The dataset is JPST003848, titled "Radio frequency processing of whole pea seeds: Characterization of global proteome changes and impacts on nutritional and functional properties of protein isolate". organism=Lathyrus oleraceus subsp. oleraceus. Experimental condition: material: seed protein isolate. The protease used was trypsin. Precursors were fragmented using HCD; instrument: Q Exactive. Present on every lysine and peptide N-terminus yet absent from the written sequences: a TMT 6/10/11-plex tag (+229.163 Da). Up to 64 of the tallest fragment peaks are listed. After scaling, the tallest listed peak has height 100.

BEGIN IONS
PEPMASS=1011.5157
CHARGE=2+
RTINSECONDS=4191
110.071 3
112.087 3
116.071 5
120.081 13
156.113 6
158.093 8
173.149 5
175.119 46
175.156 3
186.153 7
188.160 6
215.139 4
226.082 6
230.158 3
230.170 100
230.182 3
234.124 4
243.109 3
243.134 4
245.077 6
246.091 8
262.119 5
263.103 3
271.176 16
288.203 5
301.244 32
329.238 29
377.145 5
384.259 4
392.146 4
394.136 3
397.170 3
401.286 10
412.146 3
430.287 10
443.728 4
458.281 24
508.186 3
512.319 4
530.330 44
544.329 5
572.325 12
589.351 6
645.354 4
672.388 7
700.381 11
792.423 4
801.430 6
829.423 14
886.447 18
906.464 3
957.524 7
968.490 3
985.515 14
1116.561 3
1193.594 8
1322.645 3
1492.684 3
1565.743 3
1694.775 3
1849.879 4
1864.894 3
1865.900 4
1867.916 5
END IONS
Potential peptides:
* VENQEGVMNFDEILR | very strong, 99%
Modified residues: only the fixed ones
Elemental formula: C84[13C]4H141N22[15N]O29S
Monoisotopic mass: 2021.0091 Da
Backbone bonds with an ion: 14 of 14
Measured neutral mass: 2021.017 Da
Order not shown by the fragments: none
Ion assignments: imm. R-NH3 = 112.09, imm. F = 120.08, y1-NH3+ = 158.09, y1+ = 175.12, EI-CO internal = 215.14, cleaved tag = 230.17, NF-CO internal = 234.12, NQ internal = 243.11, EI internal = 243.13, DE internal = 245.08, MN internal = 246.09, NF internal = 262.12, FD internal = 263.10, y2-NH3+ = 271.18, y2+ = 288.20, a1+ = 301.24, b1+ = 329.24, NFD internal = 377.15, y3-NH3+ = 384.26, FDE internal = 392.15, y3+ = 401.29, a2+ = 430.29, b2+ = 458.28, MNFD internal = 508.19, y4-H2O+ = 512.32, y4+ = 530.33, a3+ = 544.33, b3+ = 572.33, y5+ = 645.35, a4+ = 672.39, b4+ = 700.38, y6+ = 792.42, a5+ = 801.43, b5+ = 829.42, b6+ = 886.45, y7+ = 906.46, a7+ = 957.52, b7-NH3+ = 968.49, b7+ = 985.52, b8+ = 1116.56, y10+ = 1193.59, y11+ = 1322.65, b11+ = 1492.68